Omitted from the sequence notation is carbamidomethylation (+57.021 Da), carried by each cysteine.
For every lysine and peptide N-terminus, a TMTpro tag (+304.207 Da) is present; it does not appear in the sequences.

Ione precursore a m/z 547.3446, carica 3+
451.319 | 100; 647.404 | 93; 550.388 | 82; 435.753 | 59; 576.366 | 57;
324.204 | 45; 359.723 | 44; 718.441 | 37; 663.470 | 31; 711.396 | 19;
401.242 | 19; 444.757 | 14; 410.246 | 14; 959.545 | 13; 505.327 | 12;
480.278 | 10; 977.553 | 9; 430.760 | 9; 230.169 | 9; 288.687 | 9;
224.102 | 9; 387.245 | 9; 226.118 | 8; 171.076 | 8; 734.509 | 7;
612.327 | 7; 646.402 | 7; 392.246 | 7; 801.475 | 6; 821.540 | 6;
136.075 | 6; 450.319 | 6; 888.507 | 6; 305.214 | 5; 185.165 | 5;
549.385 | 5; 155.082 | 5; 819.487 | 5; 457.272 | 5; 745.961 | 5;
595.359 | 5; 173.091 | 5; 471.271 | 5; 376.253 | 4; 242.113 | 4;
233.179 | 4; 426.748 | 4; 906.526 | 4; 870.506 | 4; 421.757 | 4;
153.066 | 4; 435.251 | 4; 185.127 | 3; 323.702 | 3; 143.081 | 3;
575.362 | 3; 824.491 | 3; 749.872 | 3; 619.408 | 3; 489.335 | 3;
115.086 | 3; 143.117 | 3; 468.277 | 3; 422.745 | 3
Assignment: SIAAATSALVK, 0.99
Mods: only the fixed ones; Backbone bonds with an ion: 10 of 10
Fragment assignments: AA-CO internal (115.09), AA internal (143.08), AT-H2O internal (155.08), AT internal (173.09), IA internal (185.13), intact tag (305.21), b1 (392.25), y1 (451.32), b2 (505.33), y2 (550.39), b3 (576.37), a4 (619.41), b4 (647.40), y3 (663.47), b5 (718.44), y4 (734.51), b6-H2O (801.48), b6 (819.49), y5 (821.54), b7-H2O (888.51), b7 (906.53), b8-H2O (959.55), b8 (977.55)

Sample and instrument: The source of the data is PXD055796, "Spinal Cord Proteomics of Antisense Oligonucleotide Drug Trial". The sample was obtained from Homo sapiens. The sample: run type: fraction series; material: spinal cord tissue; extract: high-pH reversed-phase peptide fraction; fraction: 25. Cleaved with trypsin. Spectra were recorded on Orbitrap Astral using HCD fragmentation.